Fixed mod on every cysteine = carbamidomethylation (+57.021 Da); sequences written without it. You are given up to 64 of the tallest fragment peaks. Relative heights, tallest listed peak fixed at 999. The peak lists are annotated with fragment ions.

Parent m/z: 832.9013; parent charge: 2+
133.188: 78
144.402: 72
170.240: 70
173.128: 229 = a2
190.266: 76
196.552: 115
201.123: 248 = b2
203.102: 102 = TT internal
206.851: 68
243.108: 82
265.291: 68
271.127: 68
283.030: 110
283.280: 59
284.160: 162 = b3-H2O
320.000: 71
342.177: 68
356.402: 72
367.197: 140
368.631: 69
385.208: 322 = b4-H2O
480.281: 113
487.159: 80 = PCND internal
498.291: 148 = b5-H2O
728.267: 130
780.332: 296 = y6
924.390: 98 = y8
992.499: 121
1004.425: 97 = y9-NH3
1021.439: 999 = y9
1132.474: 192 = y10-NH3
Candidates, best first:
  TVTTLQPGSPCNDFK (high, 90%)
PTMs: only the fixed ones
Formula: C71H113N19O25S
Theoretical neutral mass: 1663.7876 Da
Explained intensity: 64%
Backbone bonds with an ion: 4 of 14
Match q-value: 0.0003
Precursor neutral mass: 1663.788 Da
Residues the ladder does not order: T1-V2, T3-Q6, G8-S9, P10-K15

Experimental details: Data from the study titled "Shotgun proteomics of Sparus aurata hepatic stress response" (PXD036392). Source organism: Sparus aurata. Sample details: material: liver; trial: net handling; time: 45 days. Protein digestion was performed with trypsin. These spectra were measured on Q Exactive.